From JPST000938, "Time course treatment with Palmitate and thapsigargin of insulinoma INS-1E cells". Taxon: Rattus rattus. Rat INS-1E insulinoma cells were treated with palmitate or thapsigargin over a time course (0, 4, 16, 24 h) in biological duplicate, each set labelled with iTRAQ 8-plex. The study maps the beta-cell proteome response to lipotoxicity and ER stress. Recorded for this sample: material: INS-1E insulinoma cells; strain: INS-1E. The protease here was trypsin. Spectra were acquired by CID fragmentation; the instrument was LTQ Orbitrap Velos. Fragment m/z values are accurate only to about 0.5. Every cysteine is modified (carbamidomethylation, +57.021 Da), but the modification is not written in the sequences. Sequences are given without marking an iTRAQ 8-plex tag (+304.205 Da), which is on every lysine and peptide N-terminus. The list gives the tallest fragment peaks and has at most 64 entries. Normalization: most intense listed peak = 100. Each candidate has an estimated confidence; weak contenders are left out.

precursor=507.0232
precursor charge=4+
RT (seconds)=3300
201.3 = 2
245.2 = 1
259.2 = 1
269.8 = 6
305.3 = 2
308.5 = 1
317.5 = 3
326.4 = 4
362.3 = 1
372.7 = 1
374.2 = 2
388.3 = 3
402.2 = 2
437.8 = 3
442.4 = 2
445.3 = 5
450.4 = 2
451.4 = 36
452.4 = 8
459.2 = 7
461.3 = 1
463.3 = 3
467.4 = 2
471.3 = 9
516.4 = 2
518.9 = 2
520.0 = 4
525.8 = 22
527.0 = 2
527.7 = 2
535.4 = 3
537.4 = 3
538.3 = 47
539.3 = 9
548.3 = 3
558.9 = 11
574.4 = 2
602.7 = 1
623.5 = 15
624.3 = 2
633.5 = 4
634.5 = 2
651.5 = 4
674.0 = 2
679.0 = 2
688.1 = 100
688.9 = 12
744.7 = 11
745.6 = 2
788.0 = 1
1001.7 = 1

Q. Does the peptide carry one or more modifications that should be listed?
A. Yes, this peptide has oxidation on M3.

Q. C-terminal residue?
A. Lysine, K.

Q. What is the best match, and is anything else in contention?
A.
1. HVM[+15.9949]DVVDEELSK | very strong

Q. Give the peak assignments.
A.
- y2²⁺, 269.8
- y3²⁺, 326.4
- b1, 442.4
- y1, 451.4
- y1 M+1, 452.4
- y2, 538.3
- y2 M+1, 539.3
- b7²⁺, 558.9
- b8²⁺, 623.5
- y3-H2O, 633.5
- y3-H2O M+1, 634.5
- y3, 651.5
- b9-H2O²⁺, 679.0
- b9²⁺, 688.1
- b10²⁺, 744.7

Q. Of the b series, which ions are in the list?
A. b1, b7, b8, b9 and b10.

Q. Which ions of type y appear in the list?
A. y1, y2 and y3.

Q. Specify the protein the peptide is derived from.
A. Lon protease homolog, mitochondrial (Lonp1, Q924S5, Rattus norvegicus), residues 423 to 434.

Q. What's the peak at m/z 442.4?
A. m/z 442.4 is labelled b1, which refers to the first residue (H), charge 1+.